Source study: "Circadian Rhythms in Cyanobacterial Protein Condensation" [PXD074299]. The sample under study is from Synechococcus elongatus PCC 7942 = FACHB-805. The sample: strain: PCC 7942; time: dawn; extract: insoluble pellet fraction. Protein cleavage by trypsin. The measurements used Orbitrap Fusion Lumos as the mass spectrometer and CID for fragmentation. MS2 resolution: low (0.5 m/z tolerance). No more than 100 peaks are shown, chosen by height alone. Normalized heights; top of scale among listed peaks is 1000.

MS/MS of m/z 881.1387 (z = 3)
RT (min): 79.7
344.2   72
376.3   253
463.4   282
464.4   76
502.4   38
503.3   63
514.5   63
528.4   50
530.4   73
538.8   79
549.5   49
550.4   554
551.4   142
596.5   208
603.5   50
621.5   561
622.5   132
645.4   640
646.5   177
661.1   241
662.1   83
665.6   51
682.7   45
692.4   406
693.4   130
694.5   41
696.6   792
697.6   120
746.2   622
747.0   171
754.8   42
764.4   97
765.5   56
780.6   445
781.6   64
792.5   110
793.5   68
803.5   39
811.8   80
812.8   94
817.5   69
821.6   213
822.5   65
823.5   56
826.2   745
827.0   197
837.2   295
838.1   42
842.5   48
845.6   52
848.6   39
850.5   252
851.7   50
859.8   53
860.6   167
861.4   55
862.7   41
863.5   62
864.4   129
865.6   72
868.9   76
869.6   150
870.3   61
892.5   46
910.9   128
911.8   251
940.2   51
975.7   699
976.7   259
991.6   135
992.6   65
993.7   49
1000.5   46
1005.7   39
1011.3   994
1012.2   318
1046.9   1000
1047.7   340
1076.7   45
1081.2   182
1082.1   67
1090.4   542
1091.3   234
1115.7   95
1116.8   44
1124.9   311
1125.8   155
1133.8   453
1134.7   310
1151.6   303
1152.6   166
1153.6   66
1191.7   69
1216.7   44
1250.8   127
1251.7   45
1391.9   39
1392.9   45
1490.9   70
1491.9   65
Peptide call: (tmt)-NALHVQLADEAVC(cam)IGEAASSK(tmt)
Posterior probability: 0.99
Mods: a TMT 6/10/11-plex tag on the N-terminus, carbamidomethylation on C13 and a TMT 6/10/11-plex tag on K21
Formula: C107[13C]8H191N29[15N]2O37S
Monoisotopic mass: 2640.3947 Da
Share of listed intensity explained: 62%
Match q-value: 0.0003
Taxon: Synechococcus elongatus
Neutral mass: 2640.394 Da
Stretches of unproven order: A2-L3, I14-G15
Marked peaks:
1046.9	b(18)^2+
1011.3	b(17)^2+
696.6	b(11)^2+
826.2	b(13)^2+
975.7	b(16)^2+
746.2	b(12)^2+
621.5	y(4)
550.4	y(3)
1090.4	b(19)^2+
1133.8	b(20)^2+
692.4	y(5)
1151.6	y(9)
463.4	y(2)
376.3	y(1)
661.1	b(10)^2+
821.6	y(6)
596.5	b(9)^2+
1081.2	b(19)-H2O^2+
860.6	y(7)-H2O
1152.6	y(9) M+1
551.4	y(3) M+1
991.6	y(8)
622.5	y(4) M+1
693.4	y(5) M+1
910.9	b(15)^2+
1250.8	y(10)
764.4	b(5)
464.4	y(2) M+1
344.2	b(1)
1490.9	b(12)
1191.7	b(9)
1491.9	b(12) M+1
822.5	y(6) M+1
992.6	y(8) M+1
503.3	b(7)^2+
765.5	b(5) M+1
861.4	y(7)-H2O M+1
665.6	b(4)
528.4	b(3)
892.5	b(6)
1076.7	b(8)
1251.7	y(10) M+1
1391.9	b(11)
803.5	y(6)-H2O
1005.7	b(7)